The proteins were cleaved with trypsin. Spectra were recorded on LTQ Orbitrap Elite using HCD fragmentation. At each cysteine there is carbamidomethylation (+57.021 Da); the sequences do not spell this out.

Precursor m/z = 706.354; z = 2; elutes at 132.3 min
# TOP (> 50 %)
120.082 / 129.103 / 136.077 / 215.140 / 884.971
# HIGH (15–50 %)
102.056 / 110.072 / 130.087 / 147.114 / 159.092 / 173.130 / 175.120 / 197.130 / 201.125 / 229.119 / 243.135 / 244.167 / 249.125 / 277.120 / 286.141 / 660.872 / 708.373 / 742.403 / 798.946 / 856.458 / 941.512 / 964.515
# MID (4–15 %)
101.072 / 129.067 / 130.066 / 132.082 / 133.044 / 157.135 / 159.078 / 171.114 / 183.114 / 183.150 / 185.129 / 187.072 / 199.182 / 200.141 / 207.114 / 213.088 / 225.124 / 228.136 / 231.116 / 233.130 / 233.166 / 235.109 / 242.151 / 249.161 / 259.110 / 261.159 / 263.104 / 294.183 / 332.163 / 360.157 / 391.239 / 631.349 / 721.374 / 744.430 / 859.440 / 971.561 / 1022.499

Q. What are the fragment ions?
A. y(1) +K 147.114, y(2) +P 244.167, y(3) +F 391.239, y(7) 859.440, y(8) +Y 1022.499, b(2) +EF 277.120, y(1)-18 129.103, y(1)-17 130.087, b(2)-18 259.110, a(1) 102.056, a(2) 249.125, Imm-F 120.082, Imm-Y 136.077

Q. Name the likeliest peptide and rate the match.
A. EFLYTYGFFPK (very strong, 99%)

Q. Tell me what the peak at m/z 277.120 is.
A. Peak at m/z 277.120, assigned b(2): the first 2 residues (EF), charge 1+.